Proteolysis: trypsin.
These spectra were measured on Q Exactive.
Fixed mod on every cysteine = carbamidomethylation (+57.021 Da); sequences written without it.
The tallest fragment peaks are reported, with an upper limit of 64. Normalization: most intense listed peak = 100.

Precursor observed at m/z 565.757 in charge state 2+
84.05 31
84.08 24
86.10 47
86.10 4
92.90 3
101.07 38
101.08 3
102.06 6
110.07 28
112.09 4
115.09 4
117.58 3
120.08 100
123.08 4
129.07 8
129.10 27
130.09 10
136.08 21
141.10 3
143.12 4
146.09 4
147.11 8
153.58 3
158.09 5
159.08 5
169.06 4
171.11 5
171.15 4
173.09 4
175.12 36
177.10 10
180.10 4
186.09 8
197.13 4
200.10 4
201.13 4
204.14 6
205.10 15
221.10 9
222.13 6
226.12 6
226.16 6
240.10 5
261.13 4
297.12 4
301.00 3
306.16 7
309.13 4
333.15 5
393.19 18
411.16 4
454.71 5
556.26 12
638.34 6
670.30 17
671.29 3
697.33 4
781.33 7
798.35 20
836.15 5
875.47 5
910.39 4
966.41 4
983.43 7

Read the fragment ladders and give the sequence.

The precursor is at m/z 565.757, its charge is 2+, and its neutral mass is 1129.499 Da.

y series, read from the C-terminus, starting from water plus a proton (19.018):
y1 175.12: +156.10 = R
y2 306.16: +131.04 = M
y3 393.19: +87.03 = S
y4 556.26: +163.07 = Y
y5 670.30: +114.04 = N
y6 798.35: +128.05 = Q
y8 983.43: +185.08 = a mass that would fit A + N, or G + Q
Remaining mass between the last y ion and MH+: 147.08 = F

b fragments, read from the N-terminus, starting with one proton (1.007):
b2 205.10: +204.09 = a mass that would fit F + G
b3 333.15: +128.05 = Q

Given the precursor mass, the b ion at 205.10 and the y ion at 983.43 break bonds that are 57.02 apart: G

The peptide matched here is FGQQNYSMR; its mass is calculated as 1129.497 Da.

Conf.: very strong, 99%
Assigned peaks: {"y_1": 175.12, "y_2": 306.16, "y_3": 393.19, "y_4": 556.26, "y_5": 670.30, "y_6": 798.35, "y_8": 983.43, "b_2": 205.10, "b_3": 333.15, "y_1-NH3": 158.09, "y_6-NH3": 781.33, "y_7-H2O++": 454.71, "y_8-NH3": 966.41, "a_2": 177.10, "int. GQ": 186.09, "Imm-Q-NH3": 84.05, "Imm-Q": 101.07, "Imm-R-NH3": 112.09, "Imm-F": 120.08, "Imm-Y": 136.08}